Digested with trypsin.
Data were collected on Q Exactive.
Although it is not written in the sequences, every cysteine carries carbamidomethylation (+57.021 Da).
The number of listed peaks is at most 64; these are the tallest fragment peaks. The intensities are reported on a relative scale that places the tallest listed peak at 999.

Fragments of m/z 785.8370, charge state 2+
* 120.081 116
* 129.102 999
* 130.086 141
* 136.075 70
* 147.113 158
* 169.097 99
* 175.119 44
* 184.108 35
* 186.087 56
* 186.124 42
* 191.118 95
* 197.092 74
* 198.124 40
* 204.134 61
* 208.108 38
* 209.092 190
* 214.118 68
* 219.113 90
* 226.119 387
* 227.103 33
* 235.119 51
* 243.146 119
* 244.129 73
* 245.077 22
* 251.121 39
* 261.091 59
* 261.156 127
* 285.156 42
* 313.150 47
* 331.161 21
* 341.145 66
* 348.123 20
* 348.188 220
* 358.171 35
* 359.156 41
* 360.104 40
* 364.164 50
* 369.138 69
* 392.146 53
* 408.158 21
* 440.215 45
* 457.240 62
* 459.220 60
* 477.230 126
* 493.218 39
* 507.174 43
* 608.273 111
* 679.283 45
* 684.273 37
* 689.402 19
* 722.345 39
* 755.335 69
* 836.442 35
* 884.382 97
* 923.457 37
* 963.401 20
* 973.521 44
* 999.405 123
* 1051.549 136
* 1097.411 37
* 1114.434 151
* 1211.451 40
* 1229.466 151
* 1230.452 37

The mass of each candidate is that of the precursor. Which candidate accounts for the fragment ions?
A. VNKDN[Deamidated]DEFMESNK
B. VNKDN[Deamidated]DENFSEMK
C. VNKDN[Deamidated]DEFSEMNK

A

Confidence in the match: near certain
Fragment assignments: 147.113 = y1+; 261.156 = y2+; 348.188 = y3+; 477.230 = y4+; 608.273 = y5+; 755.335 = y6+; 884.382 = y7+; 999.405 = y8+; 1114.434 = y9+; 1229.466 = y10+; 679.283 = y11++; 214.118 = b2+; 457.240 = b4+; 963.401 = b8+; 129.102 = y1-H2O+; 130.086 = y1-NH3+; 243.146 = y2-H2O+; 244.129 = y2-NH3+; 331.161 = y3-NH3+; 459.220 = y4-H2O+; 1097.411 = y9-NH3+; 1211.451 = y10-H2O+; 197.092 = b2-NH3+; 440.215 = b4-NH3+; 186.124 = a2+; 348.123 = int. MES; 358.171 = int. NKD; 359.156 = int. KDN[Deamidated]; 360.104 = int. N[Deamidated]DE; 392.146 = int. DEF; 408.158 = int. EFM; 507.174 = int. N[Deamidated]DEF; 120.081 = imm F